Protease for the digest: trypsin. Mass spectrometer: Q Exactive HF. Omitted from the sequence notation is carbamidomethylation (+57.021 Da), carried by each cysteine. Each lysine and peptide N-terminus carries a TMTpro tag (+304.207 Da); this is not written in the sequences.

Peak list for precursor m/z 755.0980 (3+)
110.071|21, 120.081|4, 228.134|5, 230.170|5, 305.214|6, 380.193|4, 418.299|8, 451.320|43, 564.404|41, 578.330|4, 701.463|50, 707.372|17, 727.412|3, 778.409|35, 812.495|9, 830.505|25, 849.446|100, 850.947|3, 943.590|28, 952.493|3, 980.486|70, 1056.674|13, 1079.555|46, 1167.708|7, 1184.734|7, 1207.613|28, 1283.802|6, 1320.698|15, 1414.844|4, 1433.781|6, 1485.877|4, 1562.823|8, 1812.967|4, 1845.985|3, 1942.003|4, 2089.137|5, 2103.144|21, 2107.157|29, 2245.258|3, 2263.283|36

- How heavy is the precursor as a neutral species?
  First m/z − 1.00728, then × 3: 2262.272 Da.

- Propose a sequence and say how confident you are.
  #1 LCEAAMVQILEHLK [99%]

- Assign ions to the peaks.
    110.071 immonium H
  228.134 internal VQ
  305.214 whole tag
  380.193 internal LEH
  418.299 b1+
  451.320 y1+
  564.404 y2+
  578.330 b2+
  701.463 y3+
  707.372 b3+
  778.409 b4+
  812.495 y4-H2O+
  830.505 y4+
  849.446 b5+
  943.590 y5+
  952.493 a6+
  980.486 b6+
  1056.674 y6+
  1079.555 b7+
  1167.708 y7-NH3+
  1184.734 y7+
  1207.613 b8+
  1283.802 y8+
  1320.698 b9+
  1414.844 y9+
  1433.781 b10+
  1485.877 y10+
  1562.823 b11+
  1812.967 b13+
  1845.985 y13+
  2263.283 precursor+

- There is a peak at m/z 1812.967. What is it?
  m/z 1812.967: b13+, the first 13 residues (LCEAAMVQILEHL), charge 1+.

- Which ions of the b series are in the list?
  b1, b2, b3, b4, b5, b6, b7, b8, b9, b10, b11 and b13.

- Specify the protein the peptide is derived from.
  VPS35 endosomal protein-sorting factor-like (Vps35l, Q5XI83), residues 836 to 849 (shared; other genes: 1).

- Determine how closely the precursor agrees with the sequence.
  Error -0.2 ppm vs. calculated m/z 755.0981.